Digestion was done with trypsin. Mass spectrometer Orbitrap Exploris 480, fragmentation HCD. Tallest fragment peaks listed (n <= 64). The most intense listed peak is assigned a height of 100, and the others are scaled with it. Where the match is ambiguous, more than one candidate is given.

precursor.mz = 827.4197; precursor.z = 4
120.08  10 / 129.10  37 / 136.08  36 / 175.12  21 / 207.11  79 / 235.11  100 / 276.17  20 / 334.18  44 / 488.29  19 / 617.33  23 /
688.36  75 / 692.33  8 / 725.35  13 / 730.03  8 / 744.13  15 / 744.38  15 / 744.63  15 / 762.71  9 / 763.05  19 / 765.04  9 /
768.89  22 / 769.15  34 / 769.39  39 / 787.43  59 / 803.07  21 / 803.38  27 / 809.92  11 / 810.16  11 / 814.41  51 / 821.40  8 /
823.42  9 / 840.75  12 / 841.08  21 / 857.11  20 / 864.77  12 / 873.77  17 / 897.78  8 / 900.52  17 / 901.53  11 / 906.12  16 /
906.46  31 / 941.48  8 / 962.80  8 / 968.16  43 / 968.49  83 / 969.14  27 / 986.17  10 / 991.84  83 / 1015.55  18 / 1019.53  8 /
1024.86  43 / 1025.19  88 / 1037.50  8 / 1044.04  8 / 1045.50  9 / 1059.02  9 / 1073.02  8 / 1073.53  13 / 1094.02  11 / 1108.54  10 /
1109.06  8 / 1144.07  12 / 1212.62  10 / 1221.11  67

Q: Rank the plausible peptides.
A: AYVAGEFKPGGGSHSGRDWGKFDIVAEVVDR
Confidence: secure

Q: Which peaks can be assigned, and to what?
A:
m/z 120.08: imm(F)
m/z 136.08: imm(Y)
m/z 175.12: y1
m/z 207.11: a2
m/z 235.11: b2
m/z 276.17: internal FK
m/z 334.18: b3
m/z 488.29: y4
m/z 617.33: y5
m/z 688.36: y6
m/z 744.13: y28++++
m/z 744.38: y28++++ isotope
m/z 744.63: y28++++ 2nd isotope
m/z 763.05: y21+++
m/z 768.89: y29++++
m/z 769.15: y29++++ isotope
m/z 787.43: y7
m/z 814.41: y23+++
m/z 821.40: b17-NH3++
m/z 840.75: b24+++
m/z 841.08: b24+++ isotope
m/z 857.11: y24+++
m/z 873.77: b25+++
m/z 900.52: y8
m/z 906.12: y25+++
m/z 906.46: y25+++ isotope
m/z 968.16: y27+++
m/z 968.49: y27+++ isotope
m/z 991.84: y28+++
m/z 1015.55: y9
m/z 1024.86: y29+++
m/z 1025.19: y29+++ isotope
m/z 1073.02: b21++
m/z 1073.53: b21++ isotope
m/z 1144.07: y21++
m/z 1212.62: y23-NH3++
m/z 1221.11: y23++